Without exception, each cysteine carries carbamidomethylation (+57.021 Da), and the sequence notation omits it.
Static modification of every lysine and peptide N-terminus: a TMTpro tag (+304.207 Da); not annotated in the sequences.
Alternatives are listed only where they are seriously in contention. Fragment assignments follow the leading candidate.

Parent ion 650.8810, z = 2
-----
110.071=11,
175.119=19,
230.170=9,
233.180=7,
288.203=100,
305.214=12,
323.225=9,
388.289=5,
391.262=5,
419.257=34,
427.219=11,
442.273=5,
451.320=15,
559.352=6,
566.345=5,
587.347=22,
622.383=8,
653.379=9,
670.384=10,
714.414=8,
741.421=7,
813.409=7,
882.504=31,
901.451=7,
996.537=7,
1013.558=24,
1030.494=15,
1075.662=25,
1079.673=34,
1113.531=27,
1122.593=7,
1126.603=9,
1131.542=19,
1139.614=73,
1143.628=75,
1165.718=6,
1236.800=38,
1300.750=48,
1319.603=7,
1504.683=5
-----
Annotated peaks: 175.12 = y1, 288.20 = y2, 714.41 = y6, 882.50 = y8, 419.26 = b1, 587.35 = b3, 1013.56 = b7, 996.54 = b7-NH3, 391.26 = a1, 559.35 = a3, 1300.75 = prec, 427.22 = int. PTID, 305.21 = cleaved tag
Peptide: NPAPTIDIR
Match confidence: 98%
Modified residues: only the fixed ones
Formula: C51[13C]7H98N14[15N]2O17
Monoisotopic mass: 1299.7471 Da
Cleavages seen: 4 of 8
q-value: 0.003
From protein: Gamma-aminobutyric acid receptor subunit gamma-2 (Gabrg2, P18508)
Stretches of unproven order: P2-A3, P4-D7

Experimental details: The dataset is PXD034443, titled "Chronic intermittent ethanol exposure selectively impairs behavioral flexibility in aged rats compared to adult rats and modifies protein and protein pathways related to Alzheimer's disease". Biological source: Rattus norvegicus. Conditions of this sample: material: hippocampus; time: aged (70 weeks old at start); tmt mix: ethanol gavage and water gavage rats; fraction: 22. enzyme=trypsin. Which instrument? Q Exactive HF.